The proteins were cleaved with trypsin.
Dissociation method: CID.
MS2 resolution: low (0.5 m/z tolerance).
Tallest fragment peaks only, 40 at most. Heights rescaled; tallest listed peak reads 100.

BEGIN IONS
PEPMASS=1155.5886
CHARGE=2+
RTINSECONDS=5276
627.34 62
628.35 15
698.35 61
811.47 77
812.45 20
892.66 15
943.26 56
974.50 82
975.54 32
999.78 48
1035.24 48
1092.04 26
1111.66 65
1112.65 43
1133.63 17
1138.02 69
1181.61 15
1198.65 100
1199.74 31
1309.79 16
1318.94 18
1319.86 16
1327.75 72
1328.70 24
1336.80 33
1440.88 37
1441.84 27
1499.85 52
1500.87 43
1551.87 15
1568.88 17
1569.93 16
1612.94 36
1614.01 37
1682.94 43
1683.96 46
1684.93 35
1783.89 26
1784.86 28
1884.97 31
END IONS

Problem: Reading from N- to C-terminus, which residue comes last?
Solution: R, arginine.

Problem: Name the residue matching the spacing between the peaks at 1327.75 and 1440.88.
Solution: Taking the difference yields 113.13, in agreement with leucine or isoleucine (L/I), residue mass 113.08.

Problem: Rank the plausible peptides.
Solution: AGLALTTNQLESHYLAGGNVDR(+10)
Confidence: 0.99

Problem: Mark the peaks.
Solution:
ion	m/z
y6	627.34
y7	698.35
y8	811.47
y9	974.50
y10	1111.66
y11	1198.65
y12	1327.75
y13	1440.88
y14	1568.88
y15	1682.94
y16	1783.89
y16 2+	892.66
y17	1884.97
y17 2+	943.26
y18 2+	999.78
y19 2+	1035.24
y20 2+	1092.04
b13	1336.80
b14	1499.85
b15	1612.94
y12-H2O	1309.79
y14-NH3	1551.87
y11-NH3 or b12-H2O	1181.61
y6 isotope	628.35
y8 isotope	812.45
y9 isotope	975.54
y12 isotope	1328.70
y13 isotope	1441.84
b14 isotope	1500.87
y14 isotope	1569.93
b15 isotope	1614.01
y16 isotope	1784.86

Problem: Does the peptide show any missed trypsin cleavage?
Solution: Zero missed sites.

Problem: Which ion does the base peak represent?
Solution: m/z 1198.65 is labelled y11, which refers to the last 11 residues (SHYLAGGNVDR), charge 1+.